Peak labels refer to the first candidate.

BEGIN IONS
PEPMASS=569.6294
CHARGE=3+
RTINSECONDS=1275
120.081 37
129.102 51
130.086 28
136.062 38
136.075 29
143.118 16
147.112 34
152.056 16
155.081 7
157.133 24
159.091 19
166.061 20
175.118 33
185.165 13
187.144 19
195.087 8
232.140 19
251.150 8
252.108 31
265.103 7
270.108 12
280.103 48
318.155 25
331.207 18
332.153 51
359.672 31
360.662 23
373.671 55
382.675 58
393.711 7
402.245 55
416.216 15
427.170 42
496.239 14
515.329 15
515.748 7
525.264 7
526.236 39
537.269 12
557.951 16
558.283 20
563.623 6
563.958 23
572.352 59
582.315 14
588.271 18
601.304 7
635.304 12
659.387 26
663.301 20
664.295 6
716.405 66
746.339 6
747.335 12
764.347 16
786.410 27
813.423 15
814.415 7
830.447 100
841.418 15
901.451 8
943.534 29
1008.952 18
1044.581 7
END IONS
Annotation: {"175.118": "y1+ +R", "232.140": "y2+ +G", "331.207": "y3+ +V", "402.245": "y4+ +A", "515.329": "y5+ +L", "572.352": "y6+ +G", "659.387": "y7+ +S", "716.405": "y8+ +G", "830.447": "y9+ +N", "943.534": "y10+ +L", "1044.581": "y11+ +T", "280.103": "b3+ +[+27.9949]-GGH", "427.170": "b4+ +F", "526.236": "b5+ +V", "663.301": "b6+ +H", "332.153": "b6++", "764.347": "b7+ +T", "382.675": "b7++", "496.239": "b9++ +LN", "813.423": "y9-NH3+", "582.315": "y12-H2O++", "746.339": "b7-H2O+", "373.671": "b7-H2O++", "515.748": "b10-H2O++", "588.271": "b12-NH3++", "252.108": "a3+", "635.304": "a6+", "563.623": "p-H2O+++", "563.958": "p-NH3+++", "195.087": "GH internal", "120.081": "imm(F)"}
Call: [+27.9949]-GGHFVHTLNGSGLAVGR
Match confidence: probable
Monoisotopic mass: 1705.8649 Da; Share of listed intensity explained: 61%; Species: Caulobacter vibrioides; Observed mass: 1705.866 Da; Stretches of unproven order: G1-H3

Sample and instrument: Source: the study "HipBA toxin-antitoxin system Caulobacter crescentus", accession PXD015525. Sampled organism(s): Caulobacter vibrioides NA1000. The sample: strain: NA1000; material: cells; genotype: wild type; time: exponential phase; medium: PYE; extract: SCX fraction, IMAC phosphopeptide enrichment. The proteins underwent trypsin digestion. Instrument used: Q Exactive. Fragmentation used: HCD.